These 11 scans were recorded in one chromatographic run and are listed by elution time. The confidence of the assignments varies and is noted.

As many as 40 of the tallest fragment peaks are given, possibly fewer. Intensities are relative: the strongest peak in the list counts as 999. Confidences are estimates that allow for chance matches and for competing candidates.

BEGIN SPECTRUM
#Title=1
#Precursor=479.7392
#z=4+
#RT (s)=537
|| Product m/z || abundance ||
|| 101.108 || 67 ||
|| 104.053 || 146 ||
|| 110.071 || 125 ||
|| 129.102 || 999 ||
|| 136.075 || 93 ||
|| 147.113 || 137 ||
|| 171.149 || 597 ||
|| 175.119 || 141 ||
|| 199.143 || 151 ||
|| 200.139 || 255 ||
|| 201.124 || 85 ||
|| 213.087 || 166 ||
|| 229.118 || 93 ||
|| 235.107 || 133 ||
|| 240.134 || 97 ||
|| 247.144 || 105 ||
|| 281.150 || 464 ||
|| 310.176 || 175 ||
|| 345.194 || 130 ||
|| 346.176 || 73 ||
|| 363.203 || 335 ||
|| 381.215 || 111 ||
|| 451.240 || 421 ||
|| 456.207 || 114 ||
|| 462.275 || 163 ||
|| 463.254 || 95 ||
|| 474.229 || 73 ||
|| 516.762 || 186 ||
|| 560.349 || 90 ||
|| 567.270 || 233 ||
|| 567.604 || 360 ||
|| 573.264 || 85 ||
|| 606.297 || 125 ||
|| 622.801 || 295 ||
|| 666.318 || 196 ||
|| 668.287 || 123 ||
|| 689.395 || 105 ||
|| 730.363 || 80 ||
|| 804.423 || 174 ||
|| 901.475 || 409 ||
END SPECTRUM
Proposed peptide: VVEEKSPDMPDEEKKR, very likely, 90%
PTMs: none | Error: -4.2 ppm | Protein: Arginine--tRNA ligase (argS, B2UPU8) | Observed mass: 1914.928 Da | Order taken from the database: P7-D8, E13-K15
What each peak is: y1 = 175.119, y4 = 560.349, y5 = 689.395, y6 = 804.423, y7 = 901.475, y7^2 = 451.240, y8^2 = 516.762, y10^2 = 622.801, y11^2 = 666.318, y12^2 = 730.363, y15^3 = 606.297, b2 = 199.143, b3-H2O = 310.176, a2 = 171.149, int(VE-CO) = 201.124, int(PD) = 213.087, int(VE) = 229.118, Imm-K = 101.108, Imm-M = 104.053

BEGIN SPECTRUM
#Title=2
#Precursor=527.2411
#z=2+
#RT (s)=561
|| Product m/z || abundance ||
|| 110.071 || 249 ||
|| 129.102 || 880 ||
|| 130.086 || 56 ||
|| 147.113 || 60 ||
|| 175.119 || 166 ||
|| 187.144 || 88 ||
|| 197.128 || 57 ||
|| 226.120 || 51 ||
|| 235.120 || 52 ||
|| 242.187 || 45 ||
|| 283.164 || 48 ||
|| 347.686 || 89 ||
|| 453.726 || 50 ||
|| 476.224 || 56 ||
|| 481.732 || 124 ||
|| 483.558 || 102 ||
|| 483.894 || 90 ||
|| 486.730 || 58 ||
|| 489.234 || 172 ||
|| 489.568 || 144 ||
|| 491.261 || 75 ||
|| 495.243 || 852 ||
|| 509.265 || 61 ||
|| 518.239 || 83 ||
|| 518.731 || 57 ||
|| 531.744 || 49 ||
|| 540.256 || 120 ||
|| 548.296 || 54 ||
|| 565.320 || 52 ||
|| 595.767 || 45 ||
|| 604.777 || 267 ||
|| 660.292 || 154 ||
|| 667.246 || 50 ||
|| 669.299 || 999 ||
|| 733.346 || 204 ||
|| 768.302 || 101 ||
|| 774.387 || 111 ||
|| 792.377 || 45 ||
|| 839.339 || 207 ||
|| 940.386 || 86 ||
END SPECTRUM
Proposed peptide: M(ox)PDEFSRR, very likely, 90%
PTMs: oxidation on M1 | Error: -3.1 ppm | Protein: Methylmalonyl-CoA mutase (Amuc_1984, B2UNS9) | Observed mass: 1052.468 Da | Order taken from the database: P2-D3, F5-R7
What each peak is: y1 = 175.119, y4 = 565.320, y4^2 = 283.164, y5^2 = 347.686, y7^2 = 453.726, y4-NH3 = 548.296, prec-CH4SO^2 = 495.243, prec-H2O^2 = 518.239, prec-NH3^2 = 518.731

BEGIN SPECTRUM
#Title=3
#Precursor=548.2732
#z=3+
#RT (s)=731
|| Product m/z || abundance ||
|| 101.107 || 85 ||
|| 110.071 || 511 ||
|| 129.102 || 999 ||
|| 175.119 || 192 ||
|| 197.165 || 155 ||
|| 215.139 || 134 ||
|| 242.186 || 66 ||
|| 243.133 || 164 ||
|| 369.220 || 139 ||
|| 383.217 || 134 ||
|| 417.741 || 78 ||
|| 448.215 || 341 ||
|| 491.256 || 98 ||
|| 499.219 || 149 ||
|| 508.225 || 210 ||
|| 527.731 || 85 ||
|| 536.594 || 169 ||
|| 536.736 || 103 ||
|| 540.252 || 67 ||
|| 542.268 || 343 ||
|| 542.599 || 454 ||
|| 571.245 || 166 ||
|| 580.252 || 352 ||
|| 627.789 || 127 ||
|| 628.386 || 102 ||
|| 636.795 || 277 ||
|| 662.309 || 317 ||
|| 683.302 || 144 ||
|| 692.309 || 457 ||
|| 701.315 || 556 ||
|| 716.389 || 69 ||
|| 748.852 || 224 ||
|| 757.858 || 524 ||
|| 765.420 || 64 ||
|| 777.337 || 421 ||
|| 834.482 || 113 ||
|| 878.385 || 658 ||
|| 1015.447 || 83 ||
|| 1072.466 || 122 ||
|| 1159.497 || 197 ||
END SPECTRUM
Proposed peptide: KLEISGHTDDVGSER, near certain, 99%
PTMs: none | Error: +1.2 ppm | Protein: OmpA/MotB domain protein (Amuc_0682, B2UPY4) | Observed mass: 1641.798 Da | Order taken from the database: D10-V11, G12-E14
What each peak is: y1 = 175.119, y4 = 448.215, y6 = 662.309, y7 = 777.337, y8 = 878.385, y9 = 1015.447, y9^2 = 508.225, y10 = 1072.466, y10^2 = 536.736, y11 = 1159.497, y11^2 = 580.252, y12^2 = 636.795, y13^2 = 701.315, y14^2 = 757.858, b2 = 242.186, b7 = 765.420, b7^2 = 383.217, b9^2 = 491.256, y9-H2O^2 = 499.219, y10-H2O^2 = 527.731, y11-H2O^2 = 571.245, y12-H2O^2 = 627.789, y13-H2O^2 = 692.309, y14-H2O^2 = 748.852, b10-NH3^2 = 540.252, a1 = 101.107, prec-H2O^3 = 542.268, prec-NH3^3 = 542.599, int(LE-CO) = 215.139, int(LE) = 243.133, Imm-H = 110.071

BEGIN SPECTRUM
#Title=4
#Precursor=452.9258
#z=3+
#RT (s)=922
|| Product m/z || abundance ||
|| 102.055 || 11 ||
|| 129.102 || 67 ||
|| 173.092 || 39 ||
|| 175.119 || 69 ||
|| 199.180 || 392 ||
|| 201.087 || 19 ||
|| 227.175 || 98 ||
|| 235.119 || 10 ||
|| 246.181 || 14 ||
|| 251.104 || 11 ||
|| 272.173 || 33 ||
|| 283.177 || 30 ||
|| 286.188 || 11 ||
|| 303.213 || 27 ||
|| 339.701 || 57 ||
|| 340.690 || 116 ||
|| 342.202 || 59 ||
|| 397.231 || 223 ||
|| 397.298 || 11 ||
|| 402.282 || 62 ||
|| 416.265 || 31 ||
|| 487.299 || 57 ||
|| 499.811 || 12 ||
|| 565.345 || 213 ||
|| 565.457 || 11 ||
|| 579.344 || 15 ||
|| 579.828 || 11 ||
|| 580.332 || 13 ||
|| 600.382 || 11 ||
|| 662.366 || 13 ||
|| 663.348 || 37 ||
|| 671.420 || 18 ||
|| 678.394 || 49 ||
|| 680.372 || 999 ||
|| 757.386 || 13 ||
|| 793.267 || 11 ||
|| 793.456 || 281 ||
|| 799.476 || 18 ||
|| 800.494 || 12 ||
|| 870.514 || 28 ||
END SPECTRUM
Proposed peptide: AEASKAQAIAGIAR, very likely, 90%
PTMs: none | Error: +2.5 ppm | Protein: Efflux transporter, RND family, MFP subunit (Amuc_0102, B2ULQ3) | Observed mass: 1355.756 Da | Order taken from the database: A1-E2, A3-S4, G11-A13
What each peak is: y1 = 175.119, y4 = 416.265, y5 = 487.299, y6 = 600.382, y7 = 671.420, y8 = 799.476, y9 = 870.514, y10^2 = 499.811, b2 = 201.087, b8 = 757.386, a2 = 173.092, Imm-E = 102.055
Probably co-isolated: LLDYVKR, 2+, precursor 453.77. Ions: b2 = 227.175, y2 = 303.213, b3 = 342.202, y3 = 402.282, y4 = 565.345, y5 = 680.372, y6 = 793.456

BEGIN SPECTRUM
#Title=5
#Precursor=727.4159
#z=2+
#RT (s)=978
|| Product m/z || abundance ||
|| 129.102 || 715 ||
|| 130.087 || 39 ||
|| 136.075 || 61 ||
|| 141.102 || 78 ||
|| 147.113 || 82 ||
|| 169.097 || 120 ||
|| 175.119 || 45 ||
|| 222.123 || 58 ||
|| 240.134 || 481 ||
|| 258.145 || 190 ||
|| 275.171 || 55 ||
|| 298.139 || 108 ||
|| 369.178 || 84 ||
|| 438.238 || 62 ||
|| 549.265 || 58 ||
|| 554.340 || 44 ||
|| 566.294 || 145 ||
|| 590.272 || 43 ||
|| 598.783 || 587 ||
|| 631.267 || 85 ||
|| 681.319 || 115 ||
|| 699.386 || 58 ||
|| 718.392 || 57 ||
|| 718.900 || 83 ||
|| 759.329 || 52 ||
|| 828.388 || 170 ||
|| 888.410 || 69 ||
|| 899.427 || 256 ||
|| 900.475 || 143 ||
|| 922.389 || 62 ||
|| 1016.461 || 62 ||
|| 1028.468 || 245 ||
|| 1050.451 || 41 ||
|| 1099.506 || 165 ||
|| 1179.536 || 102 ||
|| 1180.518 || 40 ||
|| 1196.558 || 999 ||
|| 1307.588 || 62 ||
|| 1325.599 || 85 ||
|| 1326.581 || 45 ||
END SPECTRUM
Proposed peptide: LGNIRPATIGQASR, toss-up, 60%
Observed mass: 1452.817 Da
What each peak is: y1 = 175.119, y9 = 900.475, b5 = 554.340, prec-NH3^2 = 718.900
Probably co-isolated: KEPAEAFDQYQK, 2+, precursor 727.36. Ions: y1 = 147.113, b2 = 258.145, y2 = 275.171, y3 = 438.238, y4 = 566.294, y5 = 681.319, y6 = 828.388, b8 = 888.410, y7 = 899.427, y8 = 1028.468, y9 = 1099.506, b10 = 1179.536, y10 = 1196.558, b11 = 1307.588, y11 = 1325.599

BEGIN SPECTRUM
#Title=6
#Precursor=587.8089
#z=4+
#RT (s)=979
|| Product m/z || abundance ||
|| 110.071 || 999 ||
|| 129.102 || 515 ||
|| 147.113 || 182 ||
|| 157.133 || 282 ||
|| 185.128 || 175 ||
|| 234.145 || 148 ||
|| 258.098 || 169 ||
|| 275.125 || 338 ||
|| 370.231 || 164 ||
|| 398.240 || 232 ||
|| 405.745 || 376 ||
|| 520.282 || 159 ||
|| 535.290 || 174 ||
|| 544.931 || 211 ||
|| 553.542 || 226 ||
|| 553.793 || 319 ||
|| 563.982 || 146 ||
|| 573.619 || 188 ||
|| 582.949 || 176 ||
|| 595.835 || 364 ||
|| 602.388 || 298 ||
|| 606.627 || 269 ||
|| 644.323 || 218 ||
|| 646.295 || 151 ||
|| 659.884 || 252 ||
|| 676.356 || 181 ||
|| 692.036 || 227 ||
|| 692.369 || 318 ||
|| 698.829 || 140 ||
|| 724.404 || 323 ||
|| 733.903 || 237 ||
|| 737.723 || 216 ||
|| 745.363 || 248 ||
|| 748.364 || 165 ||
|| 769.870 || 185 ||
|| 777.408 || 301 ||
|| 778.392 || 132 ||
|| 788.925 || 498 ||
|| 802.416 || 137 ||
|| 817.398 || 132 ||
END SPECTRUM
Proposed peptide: HHLEEVHGGKEGLDAHALLASK, near certain, 99%
PTMs: none | Error: +1.4 ppm | Protein: Fucosyltransferase C-terminal domain-containing protein (Amuc_0760, B2UQ61) | Observed mass: 2347.206 Da | Order taken from the database: L3-E5, G8-D14, A15-H16, L19-A20
What each peak is: y1 = 147.113, y2 = 234.145, y6 = 602.388, y8^2 = 405.745, y15^2 = 733.903, y16^3 = 535.290, y20^3 = 692.036, y21^3 = 737.723, y21^4 = 553.542, b2 = 275.125, b5 = 646.295, b6 = 745.363, b14^2 = 769.870, b16^3 = 582.949, b17^3 = 606.627, b18^3 = 644.323, y1-H2O = 129.102, int(AL-CO) = 157.133, int(AL) = 185.128, Imm-H = 110.071, y21^4 iso1 = 553.793, y20^3 iso1 = 692.369

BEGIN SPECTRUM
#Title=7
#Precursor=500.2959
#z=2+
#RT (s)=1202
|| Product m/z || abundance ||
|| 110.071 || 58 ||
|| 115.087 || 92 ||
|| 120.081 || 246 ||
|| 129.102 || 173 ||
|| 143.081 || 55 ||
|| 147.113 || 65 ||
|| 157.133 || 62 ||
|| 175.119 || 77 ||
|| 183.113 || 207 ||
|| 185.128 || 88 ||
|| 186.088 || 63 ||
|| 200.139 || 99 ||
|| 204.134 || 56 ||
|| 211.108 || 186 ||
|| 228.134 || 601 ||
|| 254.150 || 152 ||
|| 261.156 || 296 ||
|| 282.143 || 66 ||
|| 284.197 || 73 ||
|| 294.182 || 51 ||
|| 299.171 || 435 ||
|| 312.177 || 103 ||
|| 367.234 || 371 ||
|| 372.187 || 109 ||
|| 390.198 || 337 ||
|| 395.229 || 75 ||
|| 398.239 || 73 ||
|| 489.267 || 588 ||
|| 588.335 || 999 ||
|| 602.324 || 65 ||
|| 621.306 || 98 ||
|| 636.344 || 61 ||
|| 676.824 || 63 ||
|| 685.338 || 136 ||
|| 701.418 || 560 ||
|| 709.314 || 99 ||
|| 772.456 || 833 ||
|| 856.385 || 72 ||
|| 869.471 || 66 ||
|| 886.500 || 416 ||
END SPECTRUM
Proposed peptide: LNALVVEGGK, near certain, 99%
PTMs: none | Error: +1.2 ppm | Protein: Uncharacterized protein (Amuc_0126, B2ULS6) | Observed mass: 998.577 Da | Order taken from the database: none
What each peak is: y1 = 147.113, y2 = 204.134, y3 = 261.156, y4 = 390.198, y5 = 489.267, y6 = 588.335, y7 = 701.418, y8 = 772.456, y9 = 886.500, b2 = 228.134, b3 = 299.171, y1-H2O = 129.102, y4-H2O = 372.187, y9-NH3 = 869.471, b2-NH3 = 211.108, b3-NH3 = 282.143, b4-NH3 = 395.229, a2 = 200.139, int(AL-CO) = 157.133, int(AL) = 185.128, int(NA) = 186.088, int(ALV) = 284.197, int(NALV) = 398.239

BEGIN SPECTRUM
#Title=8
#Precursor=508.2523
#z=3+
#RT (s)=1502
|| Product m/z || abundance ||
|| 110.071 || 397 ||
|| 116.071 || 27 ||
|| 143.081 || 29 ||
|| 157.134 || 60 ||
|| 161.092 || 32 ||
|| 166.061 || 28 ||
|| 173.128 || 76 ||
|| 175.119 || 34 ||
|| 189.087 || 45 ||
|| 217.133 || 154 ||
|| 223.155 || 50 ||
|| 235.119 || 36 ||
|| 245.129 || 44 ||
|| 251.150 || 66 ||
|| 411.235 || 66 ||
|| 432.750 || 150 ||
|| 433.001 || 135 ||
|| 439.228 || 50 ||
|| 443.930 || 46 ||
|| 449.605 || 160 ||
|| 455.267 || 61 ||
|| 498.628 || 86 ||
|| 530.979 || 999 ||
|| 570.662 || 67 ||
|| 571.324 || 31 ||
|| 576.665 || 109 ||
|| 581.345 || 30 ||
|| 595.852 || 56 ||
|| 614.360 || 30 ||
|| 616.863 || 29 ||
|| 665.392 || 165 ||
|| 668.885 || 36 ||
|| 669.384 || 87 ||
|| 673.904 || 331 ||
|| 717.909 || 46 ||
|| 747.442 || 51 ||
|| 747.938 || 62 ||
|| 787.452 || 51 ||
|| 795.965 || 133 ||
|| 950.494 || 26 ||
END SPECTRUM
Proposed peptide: SLDDAAGEAFDKVGK, toss-up, 60%
Observed mass: 1521.735 Da
What each peak is: y9 = 950.494, a2 = 173.128

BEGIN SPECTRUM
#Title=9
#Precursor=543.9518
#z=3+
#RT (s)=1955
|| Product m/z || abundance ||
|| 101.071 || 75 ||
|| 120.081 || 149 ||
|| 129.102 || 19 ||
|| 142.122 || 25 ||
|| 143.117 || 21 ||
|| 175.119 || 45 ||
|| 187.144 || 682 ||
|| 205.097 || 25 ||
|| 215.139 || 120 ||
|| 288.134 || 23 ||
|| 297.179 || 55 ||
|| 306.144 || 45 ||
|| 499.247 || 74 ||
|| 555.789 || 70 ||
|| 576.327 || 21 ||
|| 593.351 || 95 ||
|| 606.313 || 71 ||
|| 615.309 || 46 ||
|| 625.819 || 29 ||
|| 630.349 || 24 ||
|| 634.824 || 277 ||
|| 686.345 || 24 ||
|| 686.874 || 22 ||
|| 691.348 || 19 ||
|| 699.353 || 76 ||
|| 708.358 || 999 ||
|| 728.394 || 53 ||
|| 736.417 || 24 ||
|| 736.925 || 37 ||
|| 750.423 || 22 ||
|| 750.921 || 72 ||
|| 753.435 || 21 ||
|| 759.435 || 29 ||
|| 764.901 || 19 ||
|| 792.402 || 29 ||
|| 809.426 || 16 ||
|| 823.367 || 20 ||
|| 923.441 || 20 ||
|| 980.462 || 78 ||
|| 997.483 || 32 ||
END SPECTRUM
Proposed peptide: TIFGTLGMTDYRVR, near certain, 99%
PTMs: none | Error: -0.5 ppm | Protein: Threonine--tRNA ligase (thrS, B2UMJ4) | Observed mass: 1628.834 Da | Order taken from the database: G7-M8, T9-D10, Y11-V13
What each peak is: y1 = 175.119, y4 = 593.351, y4^2 = 297.179, y6 = 809.426, y8 = 997.483, y8^2 = 499.247, y9^2 = 555.789, y10^2 = 606.313, y11^2 = 634.824, y12^2 = 708.358, y13^2 = 764.901, b2 = 215.139, y4-NH3 = 576.327, y5-NH3 = 691.348, y6-NH3 = 792.402, y7-NH3 = 923.441, y8-NH3 = 980.462, y11-H2O^2 = 625.819, y12-H2O^2 = 699.353, a2 = 187.144, int(FG) = 205.097, int(FGT-H2O) = 288.134, int(FGT) = 306.144, Imm-F = 120.081

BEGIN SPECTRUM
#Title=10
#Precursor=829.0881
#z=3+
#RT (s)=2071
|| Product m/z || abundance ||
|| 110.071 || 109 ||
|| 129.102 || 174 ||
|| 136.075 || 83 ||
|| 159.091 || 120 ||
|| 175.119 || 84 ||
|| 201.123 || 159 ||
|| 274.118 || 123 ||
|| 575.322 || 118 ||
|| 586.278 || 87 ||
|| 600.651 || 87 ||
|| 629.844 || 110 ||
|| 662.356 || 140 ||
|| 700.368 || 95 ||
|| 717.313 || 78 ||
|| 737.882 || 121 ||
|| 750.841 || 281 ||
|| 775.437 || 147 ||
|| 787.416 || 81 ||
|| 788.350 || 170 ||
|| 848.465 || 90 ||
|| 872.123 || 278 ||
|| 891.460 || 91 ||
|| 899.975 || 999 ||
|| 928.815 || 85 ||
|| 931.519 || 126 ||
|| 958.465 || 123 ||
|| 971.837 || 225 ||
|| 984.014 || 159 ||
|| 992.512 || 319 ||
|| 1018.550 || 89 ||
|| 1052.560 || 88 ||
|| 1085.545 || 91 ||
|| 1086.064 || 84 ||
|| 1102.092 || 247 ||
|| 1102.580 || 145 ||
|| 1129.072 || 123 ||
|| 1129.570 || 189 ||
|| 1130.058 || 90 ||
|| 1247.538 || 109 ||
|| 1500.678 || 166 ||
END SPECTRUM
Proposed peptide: EVSWGQPQVTDASHLVVFCARR, very likely, 90%
PTMs: none | Error: +3.7 ppm | Protein: Nitroreductase (Amuc_1440, B2UKY9) | Observed mass: 2484.242 Da | Order taken from the database: E1-V2, G5-Q6, P7-Q8, T10-D11, A12-R21
What each peak is: y1 = 175.119, y11^2 = 629.844, y13^2 = 737.882, y14^2 = 787.416, y16^2 = 899.975, y18^2 = 992.512, y19^2 = 1085.545, y20^2 = 1129.072, y16-NH3^2 = 891.460, a2 = 201.123, int(SW) = 274.118, Imm-H = 110.071, Imm-W = 159.091, y20^2 iso1 = 1129.570

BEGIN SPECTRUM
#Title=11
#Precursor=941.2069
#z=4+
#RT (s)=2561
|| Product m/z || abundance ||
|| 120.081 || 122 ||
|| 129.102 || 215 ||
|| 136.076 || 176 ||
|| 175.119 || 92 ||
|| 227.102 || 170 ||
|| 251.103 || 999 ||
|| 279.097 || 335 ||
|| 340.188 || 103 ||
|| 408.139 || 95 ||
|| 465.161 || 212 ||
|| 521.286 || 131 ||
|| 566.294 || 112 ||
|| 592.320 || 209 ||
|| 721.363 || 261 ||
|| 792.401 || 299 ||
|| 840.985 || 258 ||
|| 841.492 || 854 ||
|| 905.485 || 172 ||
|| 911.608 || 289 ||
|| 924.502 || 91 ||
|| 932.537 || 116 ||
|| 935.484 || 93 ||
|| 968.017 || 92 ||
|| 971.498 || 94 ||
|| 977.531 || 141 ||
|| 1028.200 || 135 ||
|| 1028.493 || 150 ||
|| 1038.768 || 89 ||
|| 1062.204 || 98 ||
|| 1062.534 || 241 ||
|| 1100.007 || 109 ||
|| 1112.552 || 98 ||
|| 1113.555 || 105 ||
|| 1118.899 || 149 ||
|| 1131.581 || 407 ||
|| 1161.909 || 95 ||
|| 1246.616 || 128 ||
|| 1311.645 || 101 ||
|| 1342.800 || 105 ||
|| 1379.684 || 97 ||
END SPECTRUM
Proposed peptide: DYEGICPIIHITNAQNQKYWQDPELAEAFQAR, very likely, 90%
PTMs: none | Error: +1.1 ppm | Protein: Alpha-glucan phosphorylase (Amuc_0235, B2UMC9) | Observed mass: 3760.798 Da | Order taken from the database: D1-Y2, C6-I9, H10-Q21, P23-E24, F29-A31
What each peak is: y1 = 175.119, y4 = 521.286, y5 = 592.320, y6 = 721.363, y7 = 792.401, y8 = 905.485, y10 = 1131.581, y10^2 = 566.294, y11 = 1246.616, y23^2 = 1379.684, y27^3 = 1062.204, y29^3 = 1118.899, y30^3 = 1161.909, b2 = 279.097, b3 = 408.139, b4 = 465.161, y10-H2O = 1113.555, a2 = 251.103, int(PE) = 227.102, int(PEL) = 340.188, Imm-F = 120.081, Imm-Y = 136.076, y27^3 iso1 = 1062.534

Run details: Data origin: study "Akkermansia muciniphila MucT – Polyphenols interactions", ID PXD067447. The sample derives from Akkermansia muciniphila ATCC BAA-835. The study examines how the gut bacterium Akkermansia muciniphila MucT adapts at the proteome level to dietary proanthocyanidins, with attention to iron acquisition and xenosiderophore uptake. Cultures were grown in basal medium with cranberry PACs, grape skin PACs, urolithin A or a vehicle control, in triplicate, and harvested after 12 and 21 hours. Conditions of this sample: strain: MucT (ATCC BAA-835); material: cells; medium: basal medium; treatment: vehicle control; time: 12 h. Proteins were proteolysed with trypsin. Instrument = Orbitrap Exploris 480; fragmentation = HCD.